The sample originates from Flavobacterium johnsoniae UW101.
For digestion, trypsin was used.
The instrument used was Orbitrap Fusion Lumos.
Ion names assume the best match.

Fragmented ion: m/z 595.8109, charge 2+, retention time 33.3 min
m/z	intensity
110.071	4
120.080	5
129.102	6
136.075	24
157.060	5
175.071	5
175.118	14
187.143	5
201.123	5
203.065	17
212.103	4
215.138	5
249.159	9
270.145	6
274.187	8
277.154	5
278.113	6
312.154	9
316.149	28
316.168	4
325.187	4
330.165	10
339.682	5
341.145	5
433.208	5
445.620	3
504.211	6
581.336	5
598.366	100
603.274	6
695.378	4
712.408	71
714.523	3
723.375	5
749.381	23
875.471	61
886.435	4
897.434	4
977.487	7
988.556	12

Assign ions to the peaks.
y1+ +R 175.12, y2+ +V 274.19, y5+ +PNI 598.37, y6+ +N 712.41, y7+ +Y 875.47, y8+ +L 988.56, b2+ +SD 203.07, b3+ +L 316.15, y5-NH3+ 581.34, y6-NH3+ 695.38, a2+ 175.07, internal NP 212.10, internal LY-CO 249.16, internal LY 277.15, internal YN 278.11, internal PNI 325.19, immonium Y 136.08

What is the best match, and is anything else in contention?
- SDLYNPNIVR (0.99)

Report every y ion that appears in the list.
y1, y2, y5, y6, y7 and y8.

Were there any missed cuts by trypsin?
No site was missed.

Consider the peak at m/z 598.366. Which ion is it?
The ion observed at m/z 598.366 is y5+. It represents the last 5 residues (PNIVR), charge 1+.

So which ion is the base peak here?
Identity of m/z 598.366: y5+ - the last 5 residues (PNIVR), charge 1+.